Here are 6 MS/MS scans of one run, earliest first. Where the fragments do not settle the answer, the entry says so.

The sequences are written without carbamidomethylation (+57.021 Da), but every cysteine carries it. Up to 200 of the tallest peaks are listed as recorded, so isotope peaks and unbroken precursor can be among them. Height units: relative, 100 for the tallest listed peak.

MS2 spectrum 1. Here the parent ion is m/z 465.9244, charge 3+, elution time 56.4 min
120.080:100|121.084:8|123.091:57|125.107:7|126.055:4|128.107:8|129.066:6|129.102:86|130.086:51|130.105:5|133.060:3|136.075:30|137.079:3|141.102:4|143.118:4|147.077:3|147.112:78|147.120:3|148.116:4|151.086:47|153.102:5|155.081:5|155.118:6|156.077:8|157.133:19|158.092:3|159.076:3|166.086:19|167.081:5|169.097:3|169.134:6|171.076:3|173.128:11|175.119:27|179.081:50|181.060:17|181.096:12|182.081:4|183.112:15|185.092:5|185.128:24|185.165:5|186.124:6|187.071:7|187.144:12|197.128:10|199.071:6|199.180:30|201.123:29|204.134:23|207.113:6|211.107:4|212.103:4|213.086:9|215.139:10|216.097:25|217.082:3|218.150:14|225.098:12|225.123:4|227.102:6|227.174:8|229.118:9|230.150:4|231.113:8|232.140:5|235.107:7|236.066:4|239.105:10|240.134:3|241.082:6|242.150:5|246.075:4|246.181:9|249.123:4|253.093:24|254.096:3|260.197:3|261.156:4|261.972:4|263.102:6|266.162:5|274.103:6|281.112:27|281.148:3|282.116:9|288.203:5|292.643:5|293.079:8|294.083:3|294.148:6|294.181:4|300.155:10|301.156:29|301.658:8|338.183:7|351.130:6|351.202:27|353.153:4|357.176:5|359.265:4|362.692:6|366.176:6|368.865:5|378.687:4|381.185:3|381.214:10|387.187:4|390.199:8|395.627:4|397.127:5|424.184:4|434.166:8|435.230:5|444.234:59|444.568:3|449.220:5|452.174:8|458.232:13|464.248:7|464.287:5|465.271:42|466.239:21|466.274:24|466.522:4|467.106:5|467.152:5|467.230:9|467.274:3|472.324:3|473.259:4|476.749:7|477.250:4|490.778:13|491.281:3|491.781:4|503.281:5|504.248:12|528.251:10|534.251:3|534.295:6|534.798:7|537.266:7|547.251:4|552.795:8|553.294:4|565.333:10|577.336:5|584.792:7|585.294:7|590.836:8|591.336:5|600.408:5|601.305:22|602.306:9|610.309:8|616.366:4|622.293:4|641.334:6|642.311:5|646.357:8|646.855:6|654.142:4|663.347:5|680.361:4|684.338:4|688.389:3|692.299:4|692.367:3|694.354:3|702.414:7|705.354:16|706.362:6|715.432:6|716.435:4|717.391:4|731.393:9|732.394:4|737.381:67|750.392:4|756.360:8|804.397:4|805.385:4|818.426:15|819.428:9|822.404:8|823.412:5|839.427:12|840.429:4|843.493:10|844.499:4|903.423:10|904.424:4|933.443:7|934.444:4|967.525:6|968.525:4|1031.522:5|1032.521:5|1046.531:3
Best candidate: SQLSHQDLQLVK (confidence 90%)
Modified residues: none
Monoisotopic mass: 1394.7518 Da
Share of listed intensity explained: 17%
Backbone bonds with an ion: 9 of 11
Species: Homo sapiens
Precursor neutral mass: 1394.751 Da
Interpreted peaks: 147.112 y1; 246.181 y2; 359.265 y3; 600.408 y5; 715.432 y6; 843.493 y7; 490.778 y8++; 534.295 y9++; 590.836 y10++; 216.097 b2; 129.102 y1-H2O; 130.086 y1-NH3; 646.357 y11-NH3++; 199.071 b2-NH3; 130.105 y1-H2O isotope; 148.116 y1 isotope; 491.281 y8++ isotope; 534.798 y9++ isotope; 591.336 y10++ isotope; 646.855 y11-NH3++ isotope; 716.435 y6 isotope; 844.499 y7 isotope

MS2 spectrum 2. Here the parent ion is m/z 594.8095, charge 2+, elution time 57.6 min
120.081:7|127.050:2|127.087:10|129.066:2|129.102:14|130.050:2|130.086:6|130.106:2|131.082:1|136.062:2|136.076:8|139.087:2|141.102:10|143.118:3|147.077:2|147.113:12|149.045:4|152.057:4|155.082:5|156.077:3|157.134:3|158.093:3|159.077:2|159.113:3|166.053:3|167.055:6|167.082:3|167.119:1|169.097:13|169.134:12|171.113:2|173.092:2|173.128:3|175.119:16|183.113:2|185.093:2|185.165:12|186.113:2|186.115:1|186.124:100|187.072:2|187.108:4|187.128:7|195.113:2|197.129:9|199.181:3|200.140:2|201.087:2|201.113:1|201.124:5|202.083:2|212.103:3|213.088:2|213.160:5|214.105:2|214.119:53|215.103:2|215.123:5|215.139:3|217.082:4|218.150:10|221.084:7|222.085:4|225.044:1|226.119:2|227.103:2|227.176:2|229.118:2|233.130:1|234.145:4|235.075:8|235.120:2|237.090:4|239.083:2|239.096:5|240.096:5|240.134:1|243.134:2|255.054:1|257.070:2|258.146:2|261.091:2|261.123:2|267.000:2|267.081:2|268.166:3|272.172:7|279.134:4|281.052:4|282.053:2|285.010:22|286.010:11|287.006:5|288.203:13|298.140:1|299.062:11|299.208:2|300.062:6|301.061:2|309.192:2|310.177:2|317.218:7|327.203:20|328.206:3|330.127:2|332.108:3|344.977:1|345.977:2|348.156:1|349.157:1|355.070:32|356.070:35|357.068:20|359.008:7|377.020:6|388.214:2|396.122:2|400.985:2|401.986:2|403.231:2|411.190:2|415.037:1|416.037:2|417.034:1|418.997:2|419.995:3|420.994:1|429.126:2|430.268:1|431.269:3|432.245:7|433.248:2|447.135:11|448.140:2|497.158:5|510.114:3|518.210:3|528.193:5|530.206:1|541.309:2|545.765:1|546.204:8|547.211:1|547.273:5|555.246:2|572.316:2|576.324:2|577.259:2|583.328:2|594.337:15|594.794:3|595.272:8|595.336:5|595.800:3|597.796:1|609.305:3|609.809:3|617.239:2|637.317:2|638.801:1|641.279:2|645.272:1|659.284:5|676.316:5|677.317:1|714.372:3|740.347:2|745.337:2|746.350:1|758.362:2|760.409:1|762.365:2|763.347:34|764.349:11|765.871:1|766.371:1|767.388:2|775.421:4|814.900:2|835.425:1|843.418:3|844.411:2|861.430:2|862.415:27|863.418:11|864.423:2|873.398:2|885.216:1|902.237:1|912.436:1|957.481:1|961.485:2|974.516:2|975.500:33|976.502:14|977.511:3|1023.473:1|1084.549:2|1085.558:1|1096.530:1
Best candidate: NVLVSEDN(+0.98)VAK (confidence 99%)
Modified residues: deamidation on N8
Monoisotopic mass: 1187.6034 Da
Share of listed intensity explained: 46%
Backbone bonds with an ion: 9 of 10
Species: Homo sapiens
Precursor neutral mass: 1187.604 Da
Interpreted peaks: 147.113 y1; 218.150 y2; 317.218 y3; 432.245 y4; 547.273 y5; 676.316 y6; 763.347 y7; 862.415 y8; 975.500 y9; 214.119 b2; 327.203 b3; 129.102 y1-H2O; 130.086 y1-NH3; 200.140 y2-H2O; 201.124 y2-NH3; 659.284 y6-NH3; 745.337 y7-H2O; 844.411 y8-H2O; 957.481 y9-H2O; 309.192 b3-H2O; 310.177 b3-NH3; 740.347 b7-NH3; 186.124 a2; 299.208 a3; 143.118 int VA-CO; 159.113 int VS-CO; 169.097 int VS-H2O; 171.113 int VA; 185.165 int VL-CO; 187.108 int VS; 213.160 int VL; 215.103 int N(+0.98)V; 217.082 int SE; 330.127 int DN(+0.98)V; 332.108 int SED; 447.135 int SEDN(+0.98); 130.106 y1-H2O isotope; 187.128 a2 isotope; 215.123 b2 isotope; 328.206 b3 isotope; 433.248 y4 isotope; 448.140 int SEDN(+0.98) isotope; 677.317 y6 isotope; 764.349 y7 isotope; 863.418 y8 isotope; 864.423 y8 2nd isotope; 976.502 y9 isotope; 977.511 y9 2nd isotope

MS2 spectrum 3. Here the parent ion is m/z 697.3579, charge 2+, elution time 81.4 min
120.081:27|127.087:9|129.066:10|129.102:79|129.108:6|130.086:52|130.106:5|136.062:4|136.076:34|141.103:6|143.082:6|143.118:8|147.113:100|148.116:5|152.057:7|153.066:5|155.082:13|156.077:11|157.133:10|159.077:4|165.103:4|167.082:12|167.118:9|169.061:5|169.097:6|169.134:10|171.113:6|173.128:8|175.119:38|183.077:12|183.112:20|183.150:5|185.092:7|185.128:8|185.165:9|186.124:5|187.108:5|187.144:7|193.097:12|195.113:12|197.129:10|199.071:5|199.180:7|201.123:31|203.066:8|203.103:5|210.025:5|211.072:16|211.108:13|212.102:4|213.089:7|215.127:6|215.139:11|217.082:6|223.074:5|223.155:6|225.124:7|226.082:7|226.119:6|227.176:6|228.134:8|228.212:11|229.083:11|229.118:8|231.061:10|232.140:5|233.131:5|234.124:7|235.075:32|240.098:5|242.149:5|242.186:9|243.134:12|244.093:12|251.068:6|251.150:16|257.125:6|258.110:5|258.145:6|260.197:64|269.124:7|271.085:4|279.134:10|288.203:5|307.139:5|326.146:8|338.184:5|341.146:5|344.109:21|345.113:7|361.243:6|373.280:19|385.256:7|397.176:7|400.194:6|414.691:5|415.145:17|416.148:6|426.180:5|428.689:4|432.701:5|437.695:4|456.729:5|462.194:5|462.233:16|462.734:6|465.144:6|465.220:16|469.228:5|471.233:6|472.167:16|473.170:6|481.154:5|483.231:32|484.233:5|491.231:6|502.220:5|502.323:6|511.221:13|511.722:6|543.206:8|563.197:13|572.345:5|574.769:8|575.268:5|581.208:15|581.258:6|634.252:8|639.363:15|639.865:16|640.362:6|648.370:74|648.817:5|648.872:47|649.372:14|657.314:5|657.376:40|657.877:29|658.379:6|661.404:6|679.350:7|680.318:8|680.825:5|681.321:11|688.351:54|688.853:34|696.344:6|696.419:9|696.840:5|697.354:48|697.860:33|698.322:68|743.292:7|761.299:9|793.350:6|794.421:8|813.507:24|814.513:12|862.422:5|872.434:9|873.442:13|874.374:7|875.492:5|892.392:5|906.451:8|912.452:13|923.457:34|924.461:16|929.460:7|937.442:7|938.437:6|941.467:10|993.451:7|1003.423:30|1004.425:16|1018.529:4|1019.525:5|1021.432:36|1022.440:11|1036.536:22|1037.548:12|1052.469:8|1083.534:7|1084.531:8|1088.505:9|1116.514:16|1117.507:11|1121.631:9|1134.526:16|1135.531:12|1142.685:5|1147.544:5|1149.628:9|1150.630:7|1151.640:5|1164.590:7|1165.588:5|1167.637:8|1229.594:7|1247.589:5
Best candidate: EGGRT(+79.97)PTLEILK (confidence 70%)
Precursor neutral mass: 1392.701 Da
Interpreted peaks: 147.113 y1; 260.197 y2; 373.280 y3; 502.323 y4; 813.507 y7; 244.093 b3; 400.194 b4; 581.208 b5; 892.392 b8; 1021.432 b9; 511.221 b9++; 1134.526 b10; 129.102 y1-H2O; 130.086 y1-NH3; 242.186 y2-H2O; 169.061 b2-H2O; 226.082 b3-H2O; 483.231 b5-H3PO4; 563.197 b5-H2O; 761.299 b7-H2O; 794.421 b8-H3PO4; 874.374 b8-H2O; 437.695 b8-H2O++; 923.457 b9-H3PO4; 1003.423 b9-H2O; 462.233 b9-H3PO4++; 502.220 b9-H2O++; 1036.536 b10-H3PO4; 1116.514 b10-H2O; 1149.628 b11-H3PO4; 1229.594 b11-H2O; 159.077 a2; 648.370 p-H3PO4++; 688.351 p-H2O++; 697.354 p++; 187.144 int TL-CO; 197.129 int TL-H2O; 199.180 int IL-CO; 215.139 int TL; 225.124 int LE-H2O; 227.176 int IL; 243.134 int LE; 130.106 y1-H2O isotope; 148.116 y1 isotope; 462.734 b9-H3PO4++ isotope; 484.233 b5-H3PO4 isotope; 511.722 b9++ isotope; 648.872 p-H3PO4++ isotope; 649.372 p-H3PO4++ 2nd isotope; 688.853 p-H2O++ isotope; 697.860 p++ isotope; 814.513 y7 isotope; 924.461 b9-H3PO4 isotope; 1004.425 b9-H2O isotope; 1022.440 b9 isotope; 1135.531 b10 isotope; 1150.630 b11-H3PO4 isotope; 1151.640 b11-H3PO4 2nd isotope

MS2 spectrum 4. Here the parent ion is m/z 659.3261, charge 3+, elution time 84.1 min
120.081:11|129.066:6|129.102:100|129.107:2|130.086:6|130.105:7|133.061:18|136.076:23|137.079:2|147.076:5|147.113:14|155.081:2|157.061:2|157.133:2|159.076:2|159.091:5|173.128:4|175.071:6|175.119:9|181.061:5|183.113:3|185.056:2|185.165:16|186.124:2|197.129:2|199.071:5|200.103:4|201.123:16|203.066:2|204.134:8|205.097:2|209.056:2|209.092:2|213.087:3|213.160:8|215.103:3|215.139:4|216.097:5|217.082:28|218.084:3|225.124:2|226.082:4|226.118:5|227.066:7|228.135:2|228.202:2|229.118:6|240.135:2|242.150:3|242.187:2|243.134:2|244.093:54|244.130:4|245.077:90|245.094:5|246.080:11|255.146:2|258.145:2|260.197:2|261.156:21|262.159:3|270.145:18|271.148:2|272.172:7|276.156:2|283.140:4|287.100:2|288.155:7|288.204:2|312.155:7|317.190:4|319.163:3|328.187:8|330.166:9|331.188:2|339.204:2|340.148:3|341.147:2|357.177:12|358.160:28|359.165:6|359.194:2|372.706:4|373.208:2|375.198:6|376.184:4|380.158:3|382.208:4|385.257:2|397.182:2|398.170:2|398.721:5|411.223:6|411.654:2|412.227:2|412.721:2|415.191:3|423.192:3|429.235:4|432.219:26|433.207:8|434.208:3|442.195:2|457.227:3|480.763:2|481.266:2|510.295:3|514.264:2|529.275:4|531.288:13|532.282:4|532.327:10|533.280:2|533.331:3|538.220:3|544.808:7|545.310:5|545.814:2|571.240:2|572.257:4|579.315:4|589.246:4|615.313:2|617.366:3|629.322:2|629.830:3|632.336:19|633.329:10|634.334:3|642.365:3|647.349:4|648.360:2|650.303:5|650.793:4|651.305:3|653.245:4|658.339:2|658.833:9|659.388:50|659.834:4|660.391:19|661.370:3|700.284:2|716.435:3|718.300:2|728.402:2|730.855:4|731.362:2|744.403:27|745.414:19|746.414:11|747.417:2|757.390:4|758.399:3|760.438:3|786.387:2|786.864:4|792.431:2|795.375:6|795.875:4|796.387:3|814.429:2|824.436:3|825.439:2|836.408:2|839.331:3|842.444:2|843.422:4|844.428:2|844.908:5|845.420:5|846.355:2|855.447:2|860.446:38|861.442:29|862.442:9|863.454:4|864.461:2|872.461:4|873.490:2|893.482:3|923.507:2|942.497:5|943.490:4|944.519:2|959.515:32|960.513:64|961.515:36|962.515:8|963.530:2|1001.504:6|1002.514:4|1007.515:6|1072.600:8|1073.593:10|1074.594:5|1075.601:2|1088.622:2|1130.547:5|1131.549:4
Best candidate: SSLVESDKEEQPDFLPR (confidence 90%)
Modified residues: none
Monoisotopic mass: 1974.9535 Da
Share of listed intensity explained: 12%
Backbone bonds with an ion: 14 of 16
Species: Homo sapiens
Precursor neutral mass: 1974.956 Da
Interpreted peaks: 175.119 y1; 272.172 y2; 385.257 y3; 532.327 y4; 647.349 y5; 744.403 y6; 372.706 y6++; 872.461 y7; 1001.504 y8; 1130.547 y9; 629.830 y10++; 730.855 y12++; 795.375 y13++; 844.908 y14++; 175.071 b2; 288.155 b3; 255.146 y2-NH3; 786.864 y13-NH3++; 157.061 b2-H2O; 270.145 b3-H2O; 147.076 a2; 120.081 imm(F); 271.148 b3-H2O isotope; 373.208 y6++ isotope; 533.331 y4 isotope; 731.362 y12++ isotope; 795.875 y13++ isotope; 1002.514 y8 isotope; 1131.549 y9 isotope

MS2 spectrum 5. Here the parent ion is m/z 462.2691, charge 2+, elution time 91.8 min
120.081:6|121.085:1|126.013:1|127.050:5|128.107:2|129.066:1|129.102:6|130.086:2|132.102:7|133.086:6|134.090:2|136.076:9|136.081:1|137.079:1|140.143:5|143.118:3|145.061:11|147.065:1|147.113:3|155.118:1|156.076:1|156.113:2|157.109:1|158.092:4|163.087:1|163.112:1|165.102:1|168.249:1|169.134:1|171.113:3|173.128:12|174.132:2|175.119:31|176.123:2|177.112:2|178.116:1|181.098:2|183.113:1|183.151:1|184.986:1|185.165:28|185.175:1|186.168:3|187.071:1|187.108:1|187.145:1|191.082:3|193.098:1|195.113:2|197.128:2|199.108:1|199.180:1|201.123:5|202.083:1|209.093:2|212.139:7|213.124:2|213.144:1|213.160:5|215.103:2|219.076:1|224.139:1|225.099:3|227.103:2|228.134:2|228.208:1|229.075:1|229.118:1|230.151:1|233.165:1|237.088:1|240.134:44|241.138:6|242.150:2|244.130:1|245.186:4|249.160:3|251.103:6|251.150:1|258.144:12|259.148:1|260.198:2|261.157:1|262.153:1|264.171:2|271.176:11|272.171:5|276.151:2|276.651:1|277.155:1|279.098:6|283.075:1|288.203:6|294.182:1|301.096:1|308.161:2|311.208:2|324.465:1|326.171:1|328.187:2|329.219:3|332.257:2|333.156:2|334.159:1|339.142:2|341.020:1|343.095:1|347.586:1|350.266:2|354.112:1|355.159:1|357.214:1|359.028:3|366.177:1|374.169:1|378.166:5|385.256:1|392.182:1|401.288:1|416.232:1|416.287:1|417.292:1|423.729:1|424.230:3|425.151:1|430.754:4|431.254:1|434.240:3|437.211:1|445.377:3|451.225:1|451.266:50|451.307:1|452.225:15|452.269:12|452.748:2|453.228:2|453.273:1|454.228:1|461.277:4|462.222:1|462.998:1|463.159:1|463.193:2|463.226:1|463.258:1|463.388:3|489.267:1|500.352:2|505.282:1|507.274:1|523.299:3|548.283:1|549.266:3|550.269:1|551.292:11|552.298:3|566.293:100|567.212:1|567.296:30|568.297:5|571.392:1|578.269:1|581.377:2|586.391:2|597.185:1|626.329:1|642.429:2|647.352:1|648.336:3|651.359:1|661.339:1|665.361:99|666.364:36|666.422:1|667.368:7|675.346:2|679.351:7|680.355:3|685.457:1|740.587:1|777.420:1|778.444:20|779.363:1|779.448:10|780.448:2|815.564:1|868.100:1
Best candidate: HSNLVQLL (confidence 60%)
Precursor neutral mass: 922.524 Da
Interpreted peaks: 132.102 y1; 245.186 y2; 225.099 b2; 339.142 b3; 452.225 b4; 551.292 b5; 276.151 b5++; 679.351 b6; 661.339 b6-H2O; 424.230 a4; 523.299 a5; 651.359 a6; 276.651 b5++ isotope; 453.228 b4 isotope; 454.228 b4 2nd isotope; 552.298 b5 isotope; 680.355 b6 isotope

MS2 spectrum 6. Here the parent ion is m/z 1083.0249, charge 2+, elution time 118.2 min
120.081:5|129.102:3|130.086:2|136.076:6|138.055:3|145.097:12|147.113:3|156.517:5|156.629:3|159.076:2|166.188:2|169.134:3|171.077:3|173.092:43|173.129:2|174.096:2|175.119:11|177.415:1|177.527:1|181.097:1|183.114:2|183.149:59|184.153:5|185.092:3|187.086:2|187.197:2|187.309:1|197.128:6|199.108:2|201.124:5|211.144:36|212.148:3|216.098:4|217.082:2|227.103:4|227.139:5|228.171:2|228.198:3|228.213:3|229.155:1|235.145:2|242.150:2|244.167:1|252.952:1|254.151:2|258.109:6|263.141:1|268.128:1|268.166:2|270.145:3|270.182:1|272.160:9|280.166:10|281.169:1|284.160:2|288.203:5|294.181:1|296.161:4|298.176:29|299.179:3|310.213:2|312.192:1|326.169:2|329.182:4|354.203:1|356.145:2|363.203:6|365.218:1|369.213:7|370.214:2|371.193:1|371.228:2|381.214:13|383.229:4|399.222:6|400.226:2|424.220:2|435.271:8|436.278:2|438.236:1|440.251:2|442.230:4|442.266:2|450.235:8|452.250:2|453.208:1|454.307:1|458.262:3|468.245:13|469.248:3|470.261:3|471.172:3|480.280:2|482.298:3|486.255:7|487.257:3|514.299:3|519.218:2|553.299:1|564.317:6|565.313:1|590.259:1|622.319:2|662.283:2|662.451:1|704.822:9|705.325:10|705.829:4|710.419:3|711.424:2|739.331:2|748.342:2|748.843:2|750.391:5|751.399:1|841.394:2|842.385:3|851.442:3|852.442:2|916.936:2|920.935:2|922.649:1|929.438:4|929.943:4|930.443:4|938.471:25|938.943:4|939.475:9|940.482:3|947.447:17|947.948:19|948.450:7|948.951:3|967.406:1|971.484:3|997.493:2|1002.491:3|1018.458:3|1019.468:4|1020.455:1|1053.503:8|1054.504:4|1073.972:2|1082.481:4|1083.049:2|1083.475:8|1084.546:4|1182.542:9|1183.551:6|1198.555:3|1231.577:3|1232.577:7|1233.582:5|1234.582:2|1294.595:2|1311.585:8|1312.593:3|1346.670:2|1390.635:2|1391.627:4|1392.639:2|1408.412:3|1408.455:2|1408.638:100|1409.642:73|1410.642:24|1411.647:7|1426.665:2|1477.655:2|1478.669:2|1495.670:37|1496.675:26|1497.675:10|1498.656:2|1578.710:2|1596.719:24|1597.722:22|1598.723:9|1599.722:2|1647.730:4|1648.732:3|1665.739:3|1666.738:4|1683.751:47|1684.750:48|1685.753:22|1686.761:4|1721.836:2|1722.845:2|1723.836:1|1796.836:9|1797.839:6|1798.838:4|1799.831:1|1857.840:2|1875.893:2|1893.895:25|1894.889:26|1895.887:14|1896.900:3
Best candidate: TAVPISTSPEEDSTWEFLR (confidence 99%)
Modified residues: none
Monoisotopic mass: 2164.0324 Da
Share of listed intensity explained: 78%
Backbone bonds with an ion: 17 of 18
Species: Homo sapiens
Precursor neutral mass: 2164.035 Da
Interpreted peaks: 175.119 y1; 288.203 y2; 435.271 y3; 564.317 y4; 750.391 y5; 851.442 y6; 938.471 y7; 1053.503 y8; 1182.542 y9; 1311.585 y10; 1408.638 y11; 704.822 y11++; 1495.670 y12; 748.342 y12++; 1596.719 y13; 1683.751 y14; 842.385 y14++; 1796.836 y15; 1893.895 y16; 947.447 y16++; 173.092 b2; 272.160 b3; 369.213 b4; 482.298 b5; 1390.635 y11-H2O; 1477.655 y12-H2O; 739.331 y12-H2O++; 1578.710 y13-H2O; 1665.739 y14-H2O; 254.151 b3-H2O; 145.097 a2; 244.167 a3; 169.134 int VP-CO; 173.129 int IS-CO; 183.114 int IS-H2O; 183.149 int PI-CO; 185.092 int SP; 197.128 int VP; 199.108 int PE-CO; 201.124 int IS; 211.144 int PI; 227.103 int PE; 268.166 int AVP; 280.166 int PIS-H2O; 298.176 int PIS; 310.213 int VPI; 356.145 int PEE; 399.222 int PIST; 471.172 int PEED; 486.255 int PISTS; 120.081 imm(F); 174.096 b2 isotope; 184.153 int PI-CO isotope; 212.148 int PI isotope; 281.169 int PIS-H2O isotope; 299.179 int PIS isotope; 370.214 b4 isotope; 400.226 int PIST isotope; 436.278 y3 isotope; 487.257 int PISTS isotope; 705.325 y11++ isotope; 705.829 y11++ 2nd isotope; 748.843 y12++ isotope; 751.399 y5 isotope; 852.442 y6 isotope; 939.475 y7 isotope; 940.482 y7 2nd isotope; 947.948 y16++ isotope; 948.450 y16++ 2nd isotope; 948.951 y16++ 3rd isotope; 1054.504 y8 isotope; 1183.551 y9 isotope; 1312.593 y10 isotope; 1391.627 y11-H2O isotope; 1392.639 y11-H2O 2nd isotope; 1409.642 y11 isotope; 1410.642 y11 2nd isotope; 1411.647 y11 3rd isotope; 1478.669 y12-H2O isotope; 1496.675 y12 isotope; 1497.675 y12 2nd isotope; 1597.722 y13 isotope; 1598.723 y13 2nd isotope; 1599.722 y13 3rd isotope; 1666.738 y14-H2O isotope; 1684.750 y14 isotope; 1685.753 y14 2nd isotope; 1686.761 y14 3rd isotope; 1797.839 y15 isotope; 1798.838 y15 2nd isotope; 1799.831 y15 3rd isotope; 1894.889 y16 isotope; 1895.887 y16 2nd isotope; 1896.900 y16 3rd isotope

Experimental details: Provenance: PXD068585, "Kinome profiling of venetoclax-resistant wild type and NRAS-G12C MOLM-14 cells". The sample was obtained from Homo sapiens. The study asks how acute myeloid leukemia cells become resistant to venetoclax and gilteritinib, with RAS pathway stimulation as the suspected cause. Kinome profiling by multiplexed kinase inhibitor bead enrichment compared MOLM-14 cells with wild type or G12C-mutant NRAS, either treatment-naive or venetoclax resistant. Sample conditions: strain: MOLM-14; material: cells; genotype: NRAS G12C; extract: multiplexed kinase inhibitor bead enrichment. Digest: trypsin. Spectra from Q Exactive HF, fragmentation method HCD.